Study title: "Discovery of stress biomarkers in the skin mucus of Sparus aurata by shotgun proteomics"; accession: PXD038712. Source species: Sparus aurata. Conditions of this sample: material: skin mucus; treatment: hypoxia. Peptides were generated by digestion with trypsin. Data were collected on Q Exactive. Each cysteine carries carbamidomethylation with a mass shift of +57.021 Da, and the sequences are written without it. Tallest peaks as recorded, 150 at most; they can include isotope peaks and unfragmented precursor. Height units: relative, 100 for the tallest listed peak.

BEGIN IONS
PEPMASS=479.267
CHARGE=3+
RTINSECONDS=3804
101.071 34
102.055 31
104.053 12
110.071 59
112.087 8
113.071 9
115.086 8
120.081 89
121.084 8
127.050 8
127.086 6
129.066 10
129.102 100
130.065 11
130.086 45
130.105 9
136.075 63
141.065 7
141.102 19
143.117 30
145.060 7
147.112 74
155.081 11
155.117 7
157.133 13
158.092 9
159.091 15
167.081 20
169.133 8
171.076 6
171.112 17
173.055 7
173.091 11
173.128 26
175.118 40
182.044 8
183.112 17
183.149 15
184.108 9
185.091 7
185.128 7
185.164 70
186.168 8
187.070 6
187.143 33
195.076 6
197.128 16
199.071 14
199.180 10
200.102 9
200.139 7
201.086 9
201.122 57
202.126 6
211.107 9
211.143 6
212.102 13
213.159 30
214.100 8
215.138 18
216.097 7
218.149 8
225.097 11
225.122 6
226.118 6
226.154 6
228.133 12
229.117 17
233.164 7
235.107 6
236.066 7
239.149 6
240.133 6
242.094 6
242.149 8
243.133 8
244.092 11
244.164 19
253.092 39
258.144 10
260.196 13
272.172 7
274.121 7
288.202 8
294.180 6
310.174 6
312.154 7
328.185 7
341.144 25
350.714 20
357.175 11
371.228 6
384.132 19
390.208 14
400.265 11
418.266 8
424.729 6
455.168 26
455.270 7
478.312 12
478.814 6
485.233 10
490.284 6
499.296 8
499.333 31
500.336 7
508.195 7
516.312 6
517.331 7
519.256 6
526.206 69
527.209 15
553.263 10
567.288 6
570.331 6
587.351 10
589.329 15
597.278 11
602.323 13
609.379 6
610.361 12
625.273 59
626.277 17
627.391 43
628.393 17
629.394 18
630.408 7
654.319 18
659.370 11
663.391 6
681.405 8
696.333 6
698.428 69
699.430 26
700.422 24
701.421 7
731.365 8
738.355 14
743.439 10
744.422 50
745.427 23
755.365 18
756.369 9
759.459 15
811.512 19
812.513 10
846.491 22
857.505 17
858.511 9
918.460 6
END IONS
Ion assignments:
y1: 147.11
y2: 244.16
y3: 400.27
y4: 499.33
y5: 627.39
y6: 698.43
y7: 811.51
b2: 253.09
b2++: 127.05
b3: 384.13
b4: 455.17
b5: 526.21
b6: 625.27
b7: 738.36
y1-H2O: 129.10
y1-NH3: 130.09
y2-H2O: 226.15
y5-NH3: 610.36
y6-NH3: 681.41
b5-H2O: 508.20
a2: 225.10
a6: 597.28
internal-AAV: 242.15
internal-MAA: 274.12
internal-AQVR: 455.27
immonium Q: 101.07
immonium M: 104.05
immonium H: 110.07
immonium R-NH3: 112.09
y1-H2O 13C: 130.11
y4 13C: 500.34
b5 13C: 527.21
b6 13C: 626.28
y5 13C: 628.39
y6 13C: 699.43
y7 13C: 812.51
Best candidate: DHMAAVLAQVRPK - very high
Mods: none; Intensity explained: 37%; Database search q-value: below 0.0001; Precursor neutral mass: 1434.779 Da; Order not fixed by the main ion series: D1-H2
Probable second peptide in the scan: VLDLQQIK, charge 2, m/z 478.79; its peaks: b2 213.16, y2 260.20, b3 328.19, y4 516.31, y5 629.39, y6 744.42, y7 857.51